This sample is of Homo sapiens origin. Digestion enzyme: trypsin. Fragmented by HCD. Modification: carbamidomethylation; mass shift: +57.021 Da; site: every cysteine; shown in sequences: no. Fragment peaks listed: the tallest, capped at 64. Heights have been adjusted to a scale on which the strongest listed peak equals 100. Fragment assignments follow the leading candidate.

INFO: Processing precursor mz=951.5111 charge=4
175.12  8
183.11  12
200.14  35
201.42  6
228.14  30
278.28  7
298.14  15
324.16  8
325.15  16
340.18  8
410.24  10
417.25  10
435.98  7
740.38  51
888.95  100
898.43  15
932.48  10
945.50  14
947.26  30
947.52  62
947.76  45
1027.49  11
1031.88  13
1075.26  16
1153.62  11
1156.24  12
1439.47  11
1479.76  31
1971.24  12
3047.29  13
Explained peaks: 175.12 y1 +R | 417.25 y3 +IE | 740.38 y6 +HAD | 1027.49 y9 +EAS | 1479.76 y13 | 888.95 y16²⁺ +PAE | 945.50 y17²⁺ +L | 228.14 b2 +QV | 325.15 b3-NH3 | 200.14 a2 | 947.26 precursor-NH3⁴⁺ | 298.14 int. PAE | 947.52 precursor-NH3⁴⁺ M+1
Likeliest peptide: QVNLQQFIQQTGTKVTVLPAEPIEIEASHADIER, high
Mods: none
Formula: C167H272N46O55
Precursor mass error: +6.6 ppm
Intensity explained: 66%
Organism: Homo sapiens
Observed mass: 3802.015 Da
Order not shown by the fragments: Q1-V2, N3-V17, P19-E21, P22-I25, E26-S28, H29-D31, I32-E33